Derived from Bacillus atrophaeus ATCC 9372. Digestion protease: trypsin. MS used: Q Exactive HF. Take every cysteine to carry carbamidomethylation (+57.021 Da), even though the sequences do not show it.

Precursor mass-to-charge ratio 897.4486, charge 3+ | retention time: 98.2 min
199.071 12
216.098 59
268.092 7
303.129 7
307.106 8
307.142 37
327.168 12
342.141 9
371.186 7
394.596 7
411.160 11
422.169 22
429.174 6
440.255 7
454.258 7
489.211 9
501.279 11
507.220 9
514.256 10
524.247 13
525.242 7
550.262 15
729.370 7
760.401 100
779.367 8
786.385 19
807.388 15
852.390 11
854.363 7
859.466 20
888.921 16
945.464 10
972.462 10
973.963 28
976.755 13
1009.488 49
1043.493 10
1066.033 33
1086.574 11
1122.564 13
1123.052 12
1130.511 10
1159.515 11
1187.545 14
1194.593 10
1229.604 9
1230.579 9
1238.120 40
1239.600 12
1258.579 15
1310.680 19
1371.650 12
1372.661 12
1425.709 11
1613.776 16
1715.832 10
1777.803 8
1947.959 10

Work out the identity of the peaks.
y2 +CK = 307.142 | y3 +D = 422.169 | y4 +K = 550.262 | y6 +PI = 760.401 | y7 +V = 859.466 | y11 = 1310.680 | y12 +D = 1425.709 | y14 +GM = 1613.776 | y14(2+) = 807.388 | y15(2+) +Y = 888.921 | y16(2+) +L = 945.464 | y17(2+) +G = 973.963 | y18(2+) +A = 1009.488 | y19(2+) +I = 1066.033 | y20(2+) +I = 1122.564 | y22(2+) +GS = 1194.593 | y23(2+) +S = 1238.120 | b2 +SQ = 216.098 | b3 +S = 303.129 | y23-NH3(2+) = 1229.604 | b2-NH3 = 199.071 | b4-H2O = 342.141 | b5-H2O = 429.174

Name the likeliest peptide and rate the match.
SQSGSIIAGLYGMDSHNIVPIKDCK
How sure: 99%

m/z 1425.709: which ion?
m/z 1425.709, ion y12, the last 12 residues (DSHNIVPIKDCK), charge 1+.